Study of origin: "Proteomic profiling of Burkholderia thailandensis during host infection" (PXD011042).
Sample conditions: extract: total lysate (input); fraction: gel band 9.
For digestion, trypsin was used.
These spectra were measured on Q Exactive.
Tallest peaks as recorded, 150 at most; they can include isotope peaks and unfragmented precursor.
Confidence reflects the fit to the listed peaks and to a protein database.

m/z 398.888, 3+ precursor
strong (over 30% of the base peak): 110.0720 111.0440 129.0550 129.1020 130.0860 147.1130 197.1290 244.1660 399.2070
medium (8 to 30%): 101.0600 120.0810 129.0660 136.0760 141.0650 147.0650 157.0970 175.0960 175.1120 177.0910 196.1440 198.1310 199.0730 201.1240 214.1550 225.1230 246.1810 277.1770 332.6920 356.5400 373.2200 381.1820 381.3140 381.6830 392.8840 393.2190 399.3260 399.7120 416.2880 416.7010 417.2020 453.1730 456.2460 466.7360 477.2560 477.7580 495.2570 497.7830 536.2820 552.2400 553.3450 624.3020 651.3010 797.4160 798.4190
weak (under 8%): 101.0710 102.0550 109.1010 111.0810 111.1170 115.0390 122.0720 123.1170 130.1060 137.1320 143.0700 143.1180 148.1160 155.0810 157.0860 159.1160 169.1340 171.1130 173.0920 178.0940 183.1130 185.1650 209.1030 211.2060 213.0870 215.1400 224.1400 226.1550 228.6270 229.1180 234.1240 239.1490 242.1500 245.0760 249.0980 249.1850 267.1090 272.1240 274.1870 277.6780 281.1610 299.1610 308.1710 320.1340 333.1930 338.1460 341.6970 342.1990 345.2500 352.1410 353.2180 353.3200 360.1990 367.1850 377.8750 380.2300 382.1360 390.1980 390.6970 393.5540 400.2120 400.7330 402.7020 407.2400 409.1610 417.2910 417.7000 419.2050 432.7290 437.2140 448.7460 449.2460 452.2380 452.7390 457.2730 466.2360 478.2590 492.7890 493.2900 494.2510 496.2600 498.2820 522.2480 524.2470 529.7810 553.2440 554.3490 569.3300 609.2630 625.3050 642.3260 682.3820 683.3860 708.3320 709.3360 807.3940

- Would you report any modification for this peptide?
  Modifications to report: none.

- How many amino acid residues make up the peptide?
  Its length is 11 residues.

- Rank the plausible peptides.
  QLGVDEHAVVK
Match confidence: 0.99

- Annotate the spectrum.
  y1 147.1130
y2 246.1810
y3 345.2500
y4 416.2880
y5 553.3450
y5^2 277.1770
y6 682.3820
y6^2 341.6970
y7 797.4160
y8^2 448.7460
y9^2 477.2560
b2 242.1500
y1-H2O 129.1020
y1-NH3 130.0860
y6-H2O^2 332.6920
b2-H2O 224.1400
b2-NH3 225.1230
b3-H2O 281.1610
b4-H2O 380.2300
b5-H2O 495.2570
b6-H2O 624.3020
b7-H2O^2 381.1820
b8-H2O^2 416.7010
b9-H2O^2 466.2360
a1 101.0710
a2 214.1550
parent-H2O^3 392.8840
int. GVD 272.1240
int. HAV 308.1710
int. EHA-H2O 320.1340
int. EHA 338.1460
int. DEH 382.1360
int. HAVV 407.2400
int. EHAV 437.2140
int. DEHA 453.1730
imm. E 102.0550
imm. H 110.0720
y1-H2O iso1 130.1060
y1 iso1 148.1160
y5^2 iso1 277.6780
y6-H2O^2 iso1 333.1930
y6^2 iso1 342.1990
b7-H2O^2 iso1 381.6830
parent-H2O^3 iso1 393.2190
parent-H2O^3 iso2 393.5540
b8-H2O^2 iso1 417.2020
y4 iso1 417.2910
b8-H2O^2 iso2 417.7000
y8^2 iso1 449.2460
b9-H2O^2 iso1 466.7360
y9^2 iso1 477.7580
y9^2 iso2 478.2590
b5-H2O iso1 496.2600
y5 iso1 554.3490
b6-H2O iso1 625.3050
y6 iso1 683.3860
y7 iso1 798.4190